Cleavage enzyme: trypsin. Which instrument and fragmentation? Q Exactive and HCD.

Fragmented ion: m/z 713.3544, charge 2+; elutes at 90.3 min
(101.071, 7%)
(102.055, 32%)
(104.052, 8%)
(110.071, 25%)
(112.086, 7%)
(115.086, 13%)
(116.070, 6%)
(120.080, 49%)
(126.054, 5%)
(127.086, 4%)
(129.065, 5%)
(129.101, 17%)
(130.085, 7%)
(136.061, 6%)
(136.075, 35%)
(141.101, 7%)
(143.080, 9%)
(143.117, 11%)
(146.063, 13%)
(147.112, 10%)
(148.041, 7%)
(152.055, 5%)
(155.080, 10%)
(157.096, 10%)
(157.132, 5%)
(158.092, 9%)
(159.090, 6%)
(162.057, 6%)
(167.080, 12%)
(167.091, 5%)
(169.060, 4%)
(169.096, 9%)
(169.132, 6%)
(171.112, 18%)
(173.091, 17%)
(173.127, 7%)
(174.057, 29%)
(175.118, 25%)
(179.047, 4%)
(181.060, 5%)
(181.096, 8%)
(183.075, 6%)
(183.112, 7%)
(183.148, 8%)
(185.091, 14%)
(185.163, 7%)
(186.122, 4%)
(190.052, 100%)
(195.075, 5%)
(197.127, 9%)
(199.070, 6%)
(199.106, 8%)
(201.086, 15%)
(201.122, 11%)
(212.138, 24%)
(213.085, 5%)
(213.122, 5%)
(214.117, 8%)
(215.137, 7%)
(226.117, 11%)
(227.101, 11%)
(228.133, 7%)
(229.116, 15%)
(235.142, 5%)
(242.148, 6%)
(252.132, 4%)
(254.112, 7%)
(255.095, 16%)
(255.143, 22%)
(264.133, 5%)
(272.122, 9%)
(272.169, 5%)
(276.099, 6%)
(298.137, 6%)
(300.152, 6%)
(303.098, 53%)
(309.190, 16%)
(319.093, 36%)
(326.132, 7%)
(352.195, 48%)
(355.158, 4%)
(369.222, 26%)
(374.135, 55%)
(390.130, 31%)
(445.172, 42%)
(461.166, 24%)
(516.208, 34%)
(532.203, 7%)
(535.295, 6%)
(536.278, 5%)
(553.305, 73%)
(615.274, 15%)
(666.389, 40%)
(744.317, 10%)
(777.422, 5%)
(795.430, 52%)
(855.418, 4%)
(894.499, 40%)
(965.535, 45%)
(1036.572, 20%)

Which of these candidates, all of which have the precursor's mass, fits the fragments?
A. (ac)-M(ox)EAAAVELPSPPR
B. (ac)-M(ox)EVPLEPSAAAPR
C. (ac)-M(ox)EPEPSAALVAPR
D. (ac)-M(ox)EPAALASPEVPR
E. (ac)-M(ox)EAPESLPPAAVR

A, (ac)-M(ox)EAAAVELPSPPR.

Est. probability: 99%
Ion assignments: 102.055 (Imm-E), 104.052 (Imm-M), 112.086 (Imm-R-NH3), 115.086 (internal AA-CO), 143.080 (internal AA), 143.117 (internal AV-CO), 157.096 (internal PS-CO), 158.092 (y1-NH3), 162.057 (a1), 167.080 (internal PS-H2O), 171.112 (internal AV), 173.091 (internal EA-CO), 175.118 (y1), 183.075 (internal EA-H2O), 185.091 (internal PS), 190.052 (b1), 201.086 (internal EA), 201.122 (internal VE-CO), 214.117 (internal AAA), 229.116 (internal VE), 242.148 (internal AAV), 254.112 (internal EAA-H2O), 255.095 (b2-CH4SO), 255.143 (y2-NH3), 272.122 (internal EAA), 272.169 (y2), 300.152 (internal AVE), 319.093 (b2), 326.132 (b3-CH4SO), 352.195 (y3-NH3), 369.222 (y3), 390.130 (b3), 461.166 (b4), 532.203 (b5), 535.295 (y5-H2O), 536.278 (y5-NH3), 553.305 (y5), 666.389 (y6), 777.422 (y7-H2O), 795.430 (y7), 894.499 (y8), 965.535 (y9), 1036.572 (y10)